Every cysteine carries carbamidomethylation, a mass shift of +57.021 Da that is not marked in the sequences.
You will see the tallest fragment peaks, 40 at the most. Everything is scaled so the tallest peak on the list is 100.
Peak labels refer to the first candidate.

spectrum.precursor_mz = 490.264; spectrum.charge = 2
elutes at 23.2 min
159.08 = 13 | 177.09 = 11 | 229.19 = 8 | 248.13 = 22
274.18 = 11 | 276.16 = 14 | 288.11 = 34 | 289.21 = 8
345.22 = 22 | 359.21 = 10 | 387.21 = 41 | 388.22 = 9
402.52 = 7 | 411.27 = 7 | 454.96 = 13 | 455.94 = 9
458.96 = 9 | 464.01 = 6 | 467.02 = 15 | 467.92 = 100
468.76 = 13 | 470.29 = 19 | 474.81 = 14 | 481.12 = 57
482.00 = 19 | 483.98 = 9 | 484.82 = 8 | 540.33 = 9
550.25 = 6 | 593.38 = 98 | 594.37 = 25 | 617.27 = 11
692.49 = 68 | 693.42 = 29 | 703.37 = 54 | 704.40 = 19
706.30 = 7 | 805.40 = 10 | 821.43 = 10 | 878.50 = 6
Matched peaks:
y5	593.38
y6	692.49
prec-H2O^2	481.12
b4	387.21
b3	288.11
y6 13C	693.42
y5 13C	594.37
y3	345.22
b5-H2O	470.29
b2	159.08
y2	274.18
b6-H2O	617.27
a4	359.21
y7	821.43
b8	805.40
b4 13C	388.22
b7	706.30
y7^2	411.27
y8	878.50
Proposed sequence: TGEVTFAVR (secure)
Calculated monoisotopic mass: 978.5134 Da | Matched intensity: 57% | Bond coverage: 7 of 8 | Stretches of unproven order: T5-F6

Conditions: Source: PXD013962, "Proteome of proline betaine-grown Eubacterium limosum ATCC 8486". Taxon: Eubacterium limosum. Recorded for this sample: strain: ATCC 8486; material: cells; medium: defined medium with 50 mM proline betaine; treatment: growth substrate proline betaine. The peptides come from proteins digested with trypsin. What were the spectra measured on? Orbitrap Fusion. MS2 resolution: low (0.5 m/z tolerance).